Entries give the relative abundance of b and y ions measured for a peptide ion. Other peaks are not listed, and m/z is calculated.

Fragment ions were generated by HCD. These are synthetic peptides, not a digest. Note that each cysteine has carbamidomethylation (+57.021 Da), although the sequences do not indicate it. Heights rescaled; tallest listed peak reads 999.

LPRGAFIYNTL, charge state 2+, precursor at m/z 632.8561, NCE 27
<pre>
132.102 : 60 [y_1]
233.150 : 490 [y_2]
347.193 : 90 [y_3]
367.245 : 20 [b_3]
378.232 : 50 [b_7 2+]
459.763 : 90 [b_8 2+]
495.304 : 40 [b_5]
510.256 : 60 [y_4]
516.785 : 270 [b_9 2+]
567.309 : 440 [b_10 2+]
576.314 : 40 [y_10 2+]
623.340 : 10 [y_5]
642.372 : 230 [b_6]
755.456 : 999 [b_7]
918.520 : 959 [b_8]
1032.562 : 709 [b_9]
1133.610 : 80 [b_10]
1151.621 : 20 [y_10]
</pre>

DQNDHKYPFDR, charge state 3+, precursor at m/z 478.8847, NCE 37
<pre>
175.119 : 490 [y_1]
244.093 : 90 [b_2]
267.637 : 180 [y_4 2+]
290.146 : 90 [y_2]
437.214 : 300 [y_3]
481.746 : 100 [y_7 2+]
534.267 : 999 [y_4]
596.281 : 10 [y_9 2+]
610.222 : 30 [b_5]
697.330 : 440 [y_5]
738.317 : 30 [b_6]
825.425 : 190 [y_6]
962.484 : 20 [y_7]
</pre>

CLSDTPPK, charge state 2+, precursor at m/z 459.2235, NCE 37
<pre>
147.113 : 80 [y_1]
244.166 : 410 [y_2]
274.122 : 90 [b_2]
341.218 : 999 [y_3]
361.154 : 40 [b_3]
442.266 : 270 [y_4]
476.181 : 20 [b_4]
557.293 : 30 [y_5]
577.229 : 20 [b_5]
644.325 : 270 [y_6]
757.409 : 50 [y_7]
</pre>

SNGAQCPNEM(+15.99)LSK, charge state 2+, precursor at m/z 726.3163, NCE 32
<pre>
147.113 : 150 [y_1]
202.082 : 220 [b_2]
234.145 : 200 [y_2]
259.104 : 450 [b_3]
330.141 : 200 [b_4]
347.229 : 110 [y_3]
417.705 : 70 [y_7 2+]
458.199 : 110 [b_5]
494.264 : 110 [y_4]
497.720 : 70 [y_8 2+]
561.750 : 40 [y_9 2+]
597.268 : 20 [y_10 2+]
618.230 : 60 [b_6]
623.307 : 40 [y_5]
737.350 : 60 [y_6]
834.403 : 999 [y_7]
994.433 : 679 [y_8]
1122.492 : 160 [y_9]
1193.529 : 50 [y_10]
1250.550 : 80 [y_11]
</pre>

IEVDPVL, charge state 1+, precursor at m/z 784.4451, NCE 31
<pre>
231.170 : 120 [y_2]
243.134 : 679 [b_2]
328.223 : 999 [y_3]
342.202 : 80 [b_3]
443.250 : 190 [y_4]
457.229 : 220 [b_4]
542.318 : 20 [y_5]
554.282 : 180 [b_5]
653.350 : 100 [b_6]
671.361 : 30 [y_6]
</pre>

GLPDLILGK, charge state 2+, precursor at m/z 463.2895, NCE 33
<pre>
147.113 : 80 [y_1]
171.113 : 140 [b_2]
204.134 : 210 [y_2]
317.218 : 340 [y_3]
378.237 : 999 [y_7 2+]
383.193 : 20 [b_4]
430.302 : 140 [y_4]
496.277 : 40 [b_5]
543.386 : 270 [y_5]
609.361 : 20 [b_6]
658.413 : 470 [y_6]
755.466 : 480 [y_7]
</pre>

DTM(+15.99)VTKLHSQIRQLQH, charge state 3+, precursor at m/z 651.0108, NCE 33
<pre>
156.077 : 999 [y_1]
217.082 : 110 [b_2]
284.135 : 27 [y_2]
364.117 : 137 [b_3]
397.219 : 14 [y_3]
463.186 : 27 [b_4]
505.281 : 55 [y_8 2+]
573.810 : 137 [y_9 2+]
630.352 : 246 [y_10 2+]
681.379 : 27 [y_5]
694.399 : 96 [y_11 2+]
744.923 : 192 [y_12 2+]
777.906 : 14 [b_13 2+]
794.463 : 178 [y_6]
834.448 : 27 [b_14 2+]
867.975 : 55 [y_14 2+]
898.478 : 82 [b_15 2+]
922.522 : 27 [y_7]
1009.554 : 82 [y_8]
1146.613 : 41 [y_9]
</pre>